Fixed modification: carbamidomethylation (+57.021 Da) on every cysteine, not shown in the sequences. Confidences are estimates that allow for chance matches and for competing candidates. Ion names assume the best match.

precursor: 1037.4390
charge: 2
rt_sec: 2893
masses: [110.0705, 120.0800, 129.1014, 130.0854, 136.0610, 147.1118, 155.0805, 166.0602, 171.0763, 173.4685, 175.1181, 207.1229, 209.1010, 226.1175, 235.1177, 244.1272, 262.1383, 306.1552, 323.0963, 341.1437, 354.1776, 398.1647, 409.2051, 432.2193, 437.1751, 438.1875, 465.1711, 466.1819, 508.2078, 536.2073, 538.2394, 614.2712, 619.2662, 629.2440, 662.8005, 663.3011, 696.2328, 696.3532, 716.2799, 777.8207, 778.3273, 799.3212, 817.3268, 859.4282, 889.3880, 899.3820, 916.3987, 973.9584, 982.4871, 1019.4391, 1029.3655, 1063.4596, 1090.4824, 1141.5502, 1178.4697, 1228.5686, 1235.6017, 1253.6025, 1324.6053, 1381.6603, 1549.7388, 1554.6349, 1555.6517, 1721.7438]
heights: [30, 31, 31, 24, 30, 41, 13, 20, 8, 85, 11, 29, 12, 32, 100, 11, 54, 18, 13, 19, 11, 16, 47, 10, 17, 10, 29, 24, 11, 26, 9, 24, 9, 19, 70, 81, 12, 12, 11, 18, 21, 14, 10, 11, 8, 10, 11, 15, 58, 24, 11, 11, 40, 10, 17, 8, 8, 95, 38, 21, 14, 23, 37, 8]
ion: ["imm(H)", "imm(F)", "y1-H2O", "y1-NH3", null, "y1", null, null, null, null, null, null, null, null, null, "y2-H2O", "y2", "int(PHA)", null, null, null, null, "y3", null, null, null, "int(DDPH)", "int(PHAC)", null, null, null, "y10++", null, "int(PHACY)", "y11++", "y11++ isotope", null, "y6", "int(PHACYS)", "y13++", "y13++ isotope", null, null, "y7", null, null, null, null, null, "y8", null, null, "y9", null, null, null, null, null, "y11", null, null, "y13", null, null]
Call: CCAKDDPHACYSTVFDK (prob. 90%)
Modifications: only the fixed ones
Mass error: +11.8 ppm
Residues whose order the peaks leave open: C1-K4, S12-V14

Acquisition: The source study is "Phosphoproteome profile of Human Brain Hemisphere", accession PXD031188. The specimen is from Homo sapiens. Sample details: material: brain, cerebellar vermis; hemisphere: right; extract: TiO2 phosphopeptide enrichment. Proteins were subjected to digestion with trypsin. Fragmentation by HCD; spectra measured on Orbitrap Fusion.